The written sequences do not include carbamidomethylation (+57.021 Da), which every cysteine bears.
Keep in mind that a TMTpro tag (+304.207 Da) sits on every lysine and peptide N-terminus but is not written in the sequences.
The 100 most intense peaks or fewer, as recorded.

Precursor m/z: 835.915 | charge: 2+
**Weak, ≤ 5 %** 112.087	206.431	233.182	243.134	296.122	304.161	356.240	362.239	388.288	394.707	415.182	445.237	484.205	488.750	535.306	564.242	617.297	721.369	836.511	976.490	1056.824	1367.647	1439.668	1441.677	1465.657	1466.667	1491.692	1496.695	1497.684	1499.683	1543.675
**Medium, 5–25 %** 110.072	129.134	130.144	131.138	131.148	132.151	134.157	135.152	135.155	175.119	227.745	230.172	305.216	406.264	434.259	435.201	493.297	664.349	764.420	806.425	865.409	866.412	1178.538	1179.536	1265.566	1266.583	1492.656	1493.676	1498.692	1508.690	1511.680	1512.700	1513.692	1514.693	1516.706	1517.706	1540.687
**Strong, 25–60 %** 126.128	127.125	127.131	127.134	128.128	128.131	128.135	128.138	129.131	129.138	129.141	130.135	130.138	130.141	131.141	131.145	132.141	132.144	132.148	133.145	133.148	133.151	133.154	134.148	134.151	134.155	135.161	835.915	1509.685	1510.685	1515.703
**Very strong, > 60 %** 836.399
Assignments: 175.119 -> y_1; 304.161 -> y_2; 435.201 -> y_3; 564.242 -> y_4; 865.409 -> y_7; 1178.538 -> y_10; 1265.566 -> y_11; 406.264 -> b_1; 493.297 -> b_2; 806.425 -> b_5; 1367.647 -> b_10; 1496.695 -> b_11; 976.490 -> b_7-18; 835.915 -> p^2+; 415.182 -> PSET internal; 112.087 -> immonium R-17; 305.216 -> intact tag; 126.128 -> tag reporter; 127.125 -> tag reporter; 127.131 -> tag reporter; 127.134 -> tag reporter; 128.128 -> tag reporter; 128.131 -> tag reporter; 128.135 -> tag reporter; 128.138 -> tag reporter; 129.131 -> tag reporter; 129.134 -> tag reporter; 129.138 -> tag reporter; 129.141 -> tag reporter; 130.135 -> tag reporter; 130.138 -> tag reporter; 130.141 -> tag reporter; 130.144 -> tag reporter; 131.138 -> tag reporter; 131.141 -> tag reporter; 131.145 -> tag reporter; 131.148 -> tag reporter; 132.141 -> tag reporter; 132.144 -> tag reporter; 132.148 -> tag reporter; 132.151 -> tag reporter; 133.145 -> tag reporter; 133.148 -> tag reporter; 133.151 -> tag reporter; 133.154 -> tag reporter; 134.148 -> tag reporter; 134.151 -> tag reporter; 134.155 -> tag reporter; 134.157 -> tag reporter; 135.152 -> tag reporter; 135.155 -> tag reporter; 135.161 -> tag reporter; 866.412 -> y_7 isotope; 1179.536 -> y_10 isotope
Plausible peptides:
#1 TSPSETSLEMER	99%
Modifications: only the fixed ones | Chemical formula: C62[13C]7H116N16[15N]2O27S | Theoretical neutral mass: 1669.8154 Da | Explained intensity: 71% | Backbone bonds with an ion: 7 of 11 | Protein match: Osmosensitive cation channel TMEM63C (TMEM63C, Q9P1W3) | Position in protein: 90-101 | Organism: Homo sapiens | Observed mass: 1669.815 Da | Order taken from the database: P3-E5, T6-L8

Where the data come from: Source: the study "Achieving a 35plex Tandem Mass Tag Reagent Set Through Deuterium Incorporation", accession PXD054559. Species: Homo sapiens. Digest: trypsin. Peptide fragmentation: HCD.